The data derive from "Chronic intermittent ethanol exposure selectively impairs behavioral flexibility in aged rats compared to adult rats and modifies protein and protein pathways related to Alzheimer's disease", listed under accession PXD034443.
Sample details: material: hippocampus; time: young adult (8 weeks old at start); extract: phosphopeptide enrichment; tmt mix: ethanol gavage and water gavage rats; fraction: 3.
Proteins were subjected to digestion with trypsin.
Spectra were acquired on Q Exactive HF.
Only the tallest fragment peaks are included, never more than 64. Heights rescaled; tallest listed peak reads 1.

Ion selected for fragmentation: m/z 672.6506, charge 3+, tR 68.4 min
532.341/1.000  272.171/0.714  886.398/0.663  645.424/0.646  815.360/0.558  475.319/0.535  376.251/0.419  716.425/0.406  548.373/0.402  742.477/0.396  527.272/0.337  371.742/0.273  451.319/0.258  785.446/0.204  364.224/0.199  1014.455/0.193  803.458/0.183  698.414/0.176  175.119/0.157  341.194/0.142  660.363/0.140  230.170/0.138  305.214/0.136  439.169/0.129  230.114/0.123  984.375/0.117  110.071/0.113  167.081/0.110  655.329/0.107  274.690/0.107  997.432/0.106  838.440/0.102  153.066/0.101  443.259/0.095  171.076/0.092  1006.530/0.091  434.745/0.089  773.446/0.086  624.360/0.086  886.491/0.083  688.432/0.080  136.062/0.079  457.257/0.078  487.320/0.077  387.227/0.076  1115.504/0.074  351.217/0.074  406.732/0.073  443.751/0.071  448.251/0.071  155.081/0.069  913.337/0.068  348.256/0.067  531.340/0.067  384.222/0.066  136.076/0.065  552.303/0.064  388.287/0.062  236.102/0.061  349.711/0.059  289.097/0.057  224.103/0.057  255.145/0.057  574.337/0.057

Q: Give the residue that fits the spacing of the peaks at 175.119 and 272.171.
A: The gap amounts to 97.052; the matching residue is proline (P) at residue mass 97.053.

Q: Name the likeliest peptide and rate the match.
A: (tmtpro)-AVGPSSTQAC(cam)QWS(ph)PR
How sure: near certain

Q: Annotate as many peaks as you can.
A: 532.341: b3, 272.171: y2, 886.398: y7-98, 815.360: y6-98, 475.319: b2, 376.251: b1, 716.425: b5, 527.272: y4-98, 785.446: b6-18, 1014.455: y8-98, 803.458: b6, 698.414: b5-18, 175.119: y1, 341.194: y3-98, 305.214: cleaved tag, 439.169: y3, 230.114: int. TQ, 984.375: y7, 655.329: y5-98, 886.491: b7-18, 688.432: a5, 1115.504: y9-98, 155.081: int. GP, 913.337: y6, 348.256: a1, 289.097: int. C(cam)Q, 255.145: y2-17

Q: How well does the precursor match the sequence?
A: m/z (calc) = 672.6492; error = +2.1 ppm.

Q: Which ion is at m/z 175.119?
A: m/z 175.119 corresponds to y1, i.e. the last residue (R), charge 1+.